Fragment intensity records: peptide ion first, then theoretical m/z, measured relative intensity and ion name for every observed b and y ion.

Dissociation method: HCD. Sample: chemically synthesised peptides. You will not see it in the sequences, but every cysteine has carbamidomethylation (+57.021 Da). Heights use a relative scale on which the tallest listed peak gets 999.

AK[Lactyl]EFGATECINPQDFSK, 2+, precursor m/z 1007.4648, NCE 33
147.113 48 y1
234.145 99 y2
272.160 633 b2
381.213 142 y3
401.203 410 b3
496.240 134 y4
548.271 36 b4
605.293 57 b5
624.299 30 y5
676.330 43 b6
721.352 999 y6
835.394 366 y7
948.479 90 y8
1466.658 82 y13

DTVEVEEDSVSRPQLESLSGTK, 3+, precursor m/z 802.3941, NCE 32
147.113 181 y1
217.082 474 b2
248.160 26 y2
305.182 127 y3
316.150 274 b3
392.214 173 y4
445.193 320 b4
505.298 43 y5
544.261 39 b5
592.330 121 y6
608.338 23 y11^2
651.854 264 y12^2
673.304 57 b6
701.388 33 y13^2
721.373 24 y7
722.334 15 b13^2
744.904 215 y14^2
834.457 10 y8
866.939 297 y16^2
931.461 999 y17^2
980.995 677 y18^2
1007.484 5 b18^2
1045.516 465 y19^2
1059.568 58 y10
1079.511 15 b20^2
1095.050 177 y20^2
1145.574 42 y21^2
1215.669 7 y11
1302.701 62 y12

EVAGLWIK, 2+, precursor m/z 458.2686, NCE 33
147.113 999 y1
229.118 152 b2
260.197 641 y2
446.276 492 y3
559.360 168 y4
616.382 694 y5
687.419 816 y6

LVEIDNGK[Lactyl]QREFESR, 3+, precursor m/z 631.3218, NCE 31
175.119 74 y1
213.160 356 b2
262.151 155 y2
334.156 4 y5^2
342.202 121 b3
391.194 10 y3
455.286 2 b4
476.236 30 y7^2
538.262 55 y4
576.294 38 y8^2
604.805 44 y9^2
613.330 93 b10^2
661.826 316 y10^2
667.305 15 y5
719.339 327 y11^2
741.378 12 b7
775.882 343 y12^2
823.406 21 y6
840.403 999 y13^2
859.423 21 b14^2
889.937 166 y14^2
1354.696 2 b11

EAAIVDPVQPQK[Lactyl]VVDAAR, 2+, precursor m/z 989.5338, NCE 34
175.119 149 y1
201.087 194 b2
272.124 553 b3
317.193 323 y3
385.208 147 b4
432.220 67 y4
630.357 67 y6
1055.584 972 y9
1183.643 229 y10
1282.711 76 y11
1379.764 999 y12
1494.791 297 y13
1593.859 199 y14

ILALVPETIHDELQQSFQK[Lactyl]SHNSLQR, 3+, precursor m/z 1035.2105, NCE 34
175.119 238 y1
227.175 410 b2
298.213 962 b3
303.178 46 y2
411.297 190 b4
503.294 56 y4
617.337 120 y5
754.395 115 y6
841.427 209 y7
1041.544 88 y8
1077.520 268 y17^2
1134.062 93 y18^2
1169.602 101 y9
1184.586 107 y19^2
1249.107 59 y20^2
1297.633 999 y21^2
1316.671 57 y10
1347.167 97 y22^2
1403.703 203 y11
1403.710 203 y23^2
1531.761 107 y12
1659.820 125 y13

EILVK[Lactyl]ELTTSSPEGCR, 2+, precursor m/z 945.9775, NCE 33
175.119 416 y1
243.134 999 b2
356.218 860 b3
392.171 54 y3
455.286 259 b4
655.403 180 b5
784.445 171 b6
897.529 64 b7
1186.656 131 b10

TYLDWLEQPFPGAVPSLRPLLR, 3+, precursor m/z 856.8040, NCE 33
175.119 206 y1
265.118 206 b2
378.202 23 b3
476.309 50 y8^2
493.229 124 b4
498.340 71 y4
638.398 370 y12^2
679.309 47 b5
711.933 71 y13^2
760.459 999 y14^2
792.393 30 b6
824.488 165 y15^2
889.010 490 y16^2
945.552 323 y17^2
951.610 61 y8
1038.591 226 y18^2
1096.105 175 y19^2
1152.647 77 y20^2
1275.790 63 y12
1519.911 41 y14

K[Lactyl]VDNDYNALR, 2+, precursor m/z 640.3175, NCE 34
175.119 599 y1
288.203 82 y2
300.192 67 b2
359.240 55 y3
415.219 47 b3
473.283 48 y4
553.262 14 b9^2
636.346 274 y5
751.373 107 y6
865.416 220 y7
980.443 999 y8
1079.512 243 y9

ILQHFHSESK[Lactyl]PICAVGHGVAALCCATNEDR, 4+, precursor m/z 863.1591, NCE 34
175.119 999 y1
227.175 126 b2
290.146 251 y2
634.279 450 y5
640.325 297 b10^2
705.316 419 y6
745.394 225 b12^2
776.420 702 b6
1079.527 356 b9
1279.643 472 b10

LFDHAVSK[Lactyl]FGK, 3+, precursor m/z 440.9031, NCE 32
147.113 624 y1
176.105 43 y3^2
204.134 950 y2
257.126 108 b4^2
261.160 57 b2
276.163 28 y4^2
292.645 39 b5^2
319.679 31 y5^2
351.203 500 y3
369.213 60 y6^2
473.261 776 y8^2
513.246 184 b4
530.775 719 y9^2
551.319 218 y4
559.287 9 b9^2
584.283 143 b5
587.798 28 b10^2
604.309 999 y10^2
638.351 753 y5
683.351 25 b6
737.419 426 y6
808.456 627 y7
945.515 48 y8
970.499 4 b8
1060.542 5 y9

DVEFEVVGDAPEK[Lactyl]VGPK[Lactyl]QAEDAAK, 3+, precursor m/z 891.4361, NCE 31
145.097 10 y3^2
147.113 218 y1
215.103 284 b2
218.150 128 y2
289.187 73 y3
344.145 303 b3
366.680 34 y7^2
404.214 106 y4
491.214 324 b4
515.264 239 y9^2
533.257 20 y5
543.775 252 y10^2
593.309 92 y11^2
604.294 248 y6
620.256 262 b5
693.367 25 y12^2
719.325 203 b6
732.352 209 y7
806.415 216 y14^2
818.393 95 b7
841.933 50 y15^2
875.415 36 b8
927.958 19 y17^2
932.468 32 y8
1029.521 271 y9
1061.479 6 b10
1086.543 999 y10
1158.531 25 b11
1185.611 267 y11
1385.727 41 y12
1487.690 15 b13
1514.770 10 y13
1611.822 15 y14
1854.908 13 y17

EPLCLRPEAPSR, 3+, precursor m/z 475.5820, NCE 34
175.119 208 y1
180.106 27 y3^2
227.103 34 b2
262.151 29 y2
328.672 63 y6^2
359.204 92 y3
406.722 262 y7^2
430.241 136 y4
463.264 668 y8^2
543.280 999 y9^2
559.283 45 y5
599.822 607 y10^2
648.348 40 y11^2
656.336 407 y6
769.403 24 b6